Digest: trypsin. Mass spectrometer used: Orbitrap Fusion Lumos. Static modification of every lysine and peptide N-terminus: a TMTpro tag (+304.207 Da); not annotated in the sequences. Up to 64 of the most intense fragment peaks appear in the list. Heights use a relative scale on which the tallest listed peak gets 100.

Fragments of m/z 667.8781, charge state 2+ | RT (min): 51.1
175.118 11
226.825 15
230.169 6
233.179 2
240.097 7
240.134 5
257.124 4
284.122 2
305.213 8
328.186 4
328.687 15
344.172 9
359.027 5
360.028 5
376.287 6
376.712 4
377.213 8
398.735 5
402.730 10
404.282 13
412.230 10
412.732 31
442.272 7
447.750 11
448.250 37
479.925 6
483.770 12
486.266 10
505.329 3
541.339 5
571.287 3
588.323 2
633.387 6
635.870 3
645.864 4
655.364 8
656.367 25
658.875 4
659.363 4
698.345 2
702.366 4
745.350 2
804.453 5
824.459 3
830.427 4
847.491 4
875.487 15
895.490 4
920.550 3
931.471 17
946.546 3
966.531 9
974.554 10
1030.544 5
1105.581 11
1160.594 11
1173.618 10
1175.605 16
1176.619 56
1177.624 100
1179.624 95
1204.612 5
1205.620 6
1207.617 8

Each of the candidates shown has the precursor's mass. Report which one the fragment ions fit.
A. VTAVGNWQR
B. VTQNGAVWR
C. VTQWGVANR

Option B: VTQNGAVWR. The matched b and y ions number 5 for A, 11 for B and 7 for C.

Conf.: near certain, 99%
Explained peaks: 175.118 (y1), 305.213 (intact tag), 344.172 (y2-NH3), 376.287 (a1), 404.282 (b1), 505.329 (b2), 588.323 (y5), 633.387 (b3), 658.875 (prec-H2O^2+), 659.363 (prec-NH3^2+), 702.366 (y6), 804.453 (b5), 830.427 (y7), 847.491 (a6), 875.487 (b6), 931.471 (y8), 974.554 (b7)